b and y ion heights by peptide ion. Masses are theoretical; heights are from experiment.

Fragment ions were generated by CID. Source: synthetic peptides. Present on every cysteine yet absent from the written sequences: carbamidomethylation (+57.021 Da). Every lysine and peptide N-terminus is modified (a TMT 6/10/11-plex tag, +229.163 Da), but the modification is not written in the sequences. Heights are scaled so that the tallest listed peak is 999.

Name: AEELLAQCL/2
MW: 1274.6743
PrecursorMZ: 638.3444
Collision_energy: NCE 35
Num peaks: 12
292.133 566 y2
420.191 333 y3
430.250 33 b2
491.228 599 y4
559.292 83 b3
604.312 133 y5
672.377 183 b4
717.396 33 y6
785.461 682 b5
846.439 17 y7
856.498 699 b6
984.556 999 b7

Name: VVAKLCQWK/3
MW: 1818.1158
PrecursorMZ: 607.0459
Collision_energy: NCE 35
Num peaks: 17
329.239 375 b1
376.276 333 y1
428.307 624 b2
485.347 500 b5^2
499.344 125 b3
562.355 458 y2
565.362 541 b6^2
629.391 541 b7^2
660.897 125 y6^2
690.414 250 y3
696.415 708 y7^2
722.431 375 b8^2
745.950 999 y8^2
850.444 291 y4
963.528 166 y5
969.686 42 b5
1257.775 42 b7

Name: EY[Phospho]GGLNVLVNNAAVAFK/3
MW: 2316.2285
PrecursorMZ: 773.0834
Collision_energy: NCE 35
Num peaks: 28
359.213 29 b1
376.276 507 y1
475.287 29 y7^2
523.344 869 y2
532.309 43 y8^2
581.843 43 y9^2
594.381 999 y3
602.242 58 b2
638.385 43 y10^2
659.264 101 b3
687.919 72 y11^2
693.450 536 y4
716.285 87 b4
744.940 188 y12^2
764.487 362 y5
801.482 14 y13^2
829.369 58 b5
829.993 43 y14^2
835.524 87 y6
858.504 43 y15^2
943.412 145 b6
949.567 43 y7
1042.481 232 b7
1063.610 101 y8
1155.565 145 b8
1162.678 14 y9
1254.633 232 b9
1368.676 29 b10

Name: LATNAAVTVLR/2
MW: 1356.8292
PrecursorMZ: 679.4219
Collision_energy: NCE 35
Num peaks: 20
288.203 30 y2
343.254 519 b1
387.271 40 y3
414.291 340 b2
472.780 10 y9^2
488.319 120 y4
515.339 160 b3
587.388 80 y5
629.382 260 b4
658.425 210 y6
700.419 280 b5
729.462 150 y7
771.456 440 b6
843.505 260 y8
870.525 360 b7
944.552 549 y9
971.572 230 b8
1015.589 999 y10
1070.641 120 b9
1183.725 250 b10

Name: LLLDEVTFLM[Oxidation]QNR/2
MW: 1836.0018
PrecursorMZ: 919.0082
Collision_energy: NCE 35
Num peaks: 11
343.254 285 b1
456.338 285 b2
569.422 285 b3
684.449 999 b4
813.492 428 b5
1013.608 285 b7
1153.567 428 y9
1268.594 285 y10
1273.760 143 b9
1381.678 143 y11
1494.762 143 y12

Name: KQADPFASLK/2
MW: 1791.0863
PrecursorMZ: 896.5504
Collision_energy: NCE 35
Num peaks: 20
376.276 280 y1
489.360 110 y2
576.392 250 y3
587.428 220 b1
608.858 10 b7^2
647.429 150 y4
652.374 10 b8^2
708.916 20 b9^2
715.487 160 b2
786.524 170 b3
794.497 40 y5
891.550 490 y6
901.551 999 b4
1006.577 60 y7
1077.614 60 y8
1145.672 40 b6
1205.673 80 y9
1216.709 70 b7
1303.741 40 b8
1416.825 50 b9

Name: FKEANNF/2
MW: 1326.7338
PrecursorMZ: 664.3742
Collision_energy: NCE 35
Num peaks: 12
280.129 10 y2
377.239 90 b1
394.172 10 y3
467.792 150 b4^2
476.258 80 y6^2
524.813 679 b5^2
581.835 999 b6^2
734.497 50 b2
863.539 80 b3
934.576 100 b4
951.510 150 y6
1048.619 90 b5

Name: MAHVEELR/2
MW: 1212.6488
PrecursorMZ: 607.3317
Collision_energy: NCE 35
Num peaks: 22
175.119 131 y1
273.648 16 y4^2
288.203 999 y2
323.182 33 y5^2
334.691 82 b4^2
361.211 197 b1
391.711 33 y6^2
399.212 213 b5^2
417.246 295 y3
427.230 65 y7^2
432.248 246 b2
463.734 737 b6^2
520.276 295 b7^2
546.288 115 y4
569.307 311 b3
645.357 164 y5
668.375 213 b4
782.416 197 y6
797.418 508 b5
853.453 295 y7
926.460 950 b6
1039.544 377 b7